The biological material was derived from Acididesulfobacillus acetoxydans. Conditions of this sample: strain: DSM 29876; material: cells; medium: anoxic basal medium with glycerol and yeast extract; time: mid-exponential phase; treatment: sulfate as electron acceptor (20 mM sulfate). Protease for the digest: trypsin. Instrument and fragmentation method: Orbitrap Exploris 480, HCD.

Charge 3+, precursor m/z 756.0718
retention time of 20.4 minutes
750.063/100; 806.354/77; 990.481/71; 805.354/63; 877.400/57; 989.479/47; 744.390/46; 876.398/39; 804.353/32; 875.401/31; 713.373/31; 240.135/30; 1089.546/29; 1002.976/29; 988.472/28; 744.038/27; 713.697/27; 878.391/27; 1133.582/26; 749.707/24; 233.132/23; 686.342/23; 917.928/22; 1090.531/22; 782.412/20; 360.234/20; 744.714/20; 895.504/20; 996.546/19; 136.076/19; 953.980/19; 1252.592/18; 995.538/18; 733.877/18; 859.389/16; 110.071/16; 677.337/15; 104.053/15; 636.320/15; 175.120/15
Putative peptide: RSTIYPQMVGHTIAVHDGRK
Estimated confidence: strong, 90%
Mass error: +6.0 ppm; Residues whose order the peaks leave open: R1-G10, A14-D17, G18-K20
Labelled peaks:
ion	m/z
Imm-M	104.053
Imm-H	110.071
Imm-Y	136.076
y3	360.234
b12-H2O 2+	677.337
b12 2+	686.342
b13-H2O 2+	733.877
precursor-H2O 3+	750.063
y7	782.412
y8	895.504
b17 2+	953.980
y9	996.546
b10	1133.582